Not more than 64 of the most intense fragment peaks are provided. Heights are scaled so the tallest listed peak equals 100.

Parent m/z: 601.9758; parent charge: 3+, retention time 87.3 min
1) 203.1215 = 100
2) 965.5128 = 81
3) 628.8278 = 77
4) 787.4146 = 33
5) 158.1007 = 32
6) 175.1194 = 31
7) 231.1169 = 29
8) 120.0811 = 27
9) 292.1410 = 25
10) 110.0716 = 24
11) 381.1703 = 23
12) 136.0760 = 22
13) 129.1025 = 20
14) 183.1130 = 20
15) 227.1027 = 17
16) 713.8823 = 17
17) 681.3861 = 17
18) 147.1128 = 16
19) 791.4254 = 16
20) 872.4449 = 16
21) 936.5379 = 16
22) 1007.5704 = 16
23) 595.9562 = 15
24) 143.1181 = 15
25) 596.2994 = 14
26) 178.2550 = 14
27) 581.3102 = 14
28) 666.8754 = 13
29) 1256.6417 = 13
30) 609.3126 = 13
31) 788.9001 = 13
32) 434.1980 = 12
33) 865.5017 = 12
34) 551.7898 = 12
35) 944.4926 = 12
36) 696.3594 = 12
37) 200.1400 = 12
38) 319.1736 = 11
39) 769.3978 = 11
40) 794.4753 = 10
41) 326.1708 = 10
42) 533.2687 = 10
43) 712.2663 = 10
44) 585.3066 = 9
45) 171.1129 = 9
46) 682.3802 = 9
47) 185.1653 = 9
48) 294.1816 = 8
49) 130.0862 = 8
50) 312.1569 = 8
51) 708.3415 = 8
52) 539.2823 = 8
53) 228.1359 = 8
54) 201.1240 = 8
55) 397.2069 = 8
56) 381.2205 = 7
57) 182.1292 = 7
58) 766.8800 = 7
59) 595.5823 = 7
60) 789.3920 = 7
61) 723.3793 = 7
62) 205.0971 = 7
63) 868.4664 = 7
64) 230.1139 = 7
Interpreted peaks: imm(H) at 110.0716, imm(F) at 120.0811, y1-18 at 129.1025, y1-17 at 130.0862, internal GL-28 at 143.1181, y1 at 147.1128, internal GL at 171.1129, a2 at 203.1215, internal FG at 205.0971, b2 at 231.1169, internal PGH at 292.1410, y2 at 294.1816, y10(2+) at 551.7898, internal PVSAMV at 585.3066, p-17(3+) at 596.2994, y12(2+) at 628.8278, y14(2+) at 713.8823, y7 at 769.3978, y15(2+) at 787.4146, y8 at 868.4664, y9 at 965.5128, y12 at 1256.6417
Candidates:
- MVFGLPGHPVSAMVSFK: 0.90
PTMs: none
Elemental formula: C84H130N20O20S2
Calculated mass: 1802.9212 Da
Error: -8.6 ppm
Bonds covered: 9 of 16
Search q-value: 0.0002
Neutral mass: 1802.906 Da
Order not shown by the fragments: M1-V2, G4-L5, P6-G7, S11-S15

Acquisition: The sample derives from Moorella thermoacetica ATCC 39073. Sample conditions: strain: ATCC 39073. Peptides were generated by digestion with trypsin. How were the spectra acquired? On Orbitrap Fusion Lumos, using HCD.